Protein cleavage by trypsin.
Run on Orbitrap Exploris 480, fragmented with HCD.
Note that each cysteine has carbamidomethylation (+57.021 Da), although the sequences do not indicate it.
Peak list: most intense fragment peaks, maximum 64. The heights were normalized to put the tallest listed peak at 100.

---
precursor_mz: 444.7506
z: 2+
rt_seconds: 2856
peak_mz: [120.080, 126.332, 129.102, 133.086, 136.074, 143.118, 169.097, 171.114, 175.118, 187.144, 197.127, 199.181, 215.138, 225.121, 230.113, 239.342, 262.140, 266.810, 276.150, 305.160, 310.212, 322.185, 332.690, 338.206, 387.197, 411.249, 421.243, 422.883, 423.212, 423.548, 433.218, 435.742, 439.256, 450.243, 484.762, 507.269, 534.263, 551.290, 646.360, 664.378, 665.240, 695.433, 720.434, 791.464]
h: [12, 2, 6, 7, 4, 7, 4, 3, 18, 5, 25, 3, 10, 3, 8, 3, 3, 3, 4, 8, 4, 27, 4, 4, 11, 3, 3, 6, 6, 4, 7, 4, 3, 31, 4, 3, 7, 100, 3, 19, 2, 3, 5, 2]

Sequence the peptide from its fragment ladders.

The precursor at m/z 444.7506, charge 2+, has a neutral mass of 887.487 Da.

y series, read from the C-terminus, starting from water plus a proton (19.018):
y1 175.118: +156.100 = R
y2 322.185: +147.067 = F
y3 450.243: +128.058 = Q
y4 551.290: +101.047 = T
y5 664.378: +113.088 = L/I
Last y ion to whole peptide (MH+): 224.12 = a stretch that the mass alone does not identify

With a proton (1.007) as the starting point, the b ladder from the N-terminus reads:
b(n) 225.121: +224.114 = a stretch that the mass alone does not identify
b(n) 338.206: +113.085 = L/I
b(n) 439.256: +101.050 = T
From the final b ion to the full peptide (MH+, water subtracted): 431.23 = a stretch that the mass alone does not identify

These steps get as far as [224.114 Da]LTQFR, leaving the gaps open. Leu and Ile weigh the same, so both are written L.

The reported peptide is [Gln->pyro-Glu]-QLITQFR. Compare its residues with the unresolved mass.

224.114 Da is [Gln->pyro-Glu]-QL, whose residues add up to 224.116.
Its calculated mass is 887.487 Da, and the precursor gives 887.487.

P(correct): 99%
Identified fragments: y(1) = 175.118 | y(2) = 322.185 | y(3) = 450.243 | y(4) = 551.290 | y(4)++ = 276.150 | y(5) = 664.378 | y(5)++ = 332.690 | b(2) = 225.121 | b(3) = 338.206 | b(4) = 439.256 | y(2)-NH3 = 305.160 | y(3)-NH3 = 433.218 | y(4)-NH3 = 534.263 | y(5)-H2O = 646.360 | b(4)-H2O = 421.243 | a(2) = 197.127 | a(3) = 310.212 | parent-H2O++ = 435.742 | int(IT-CO) = 187.144 | int(IT) = 215.138 | int(TQ) = 230.113 | imm. F = 120.080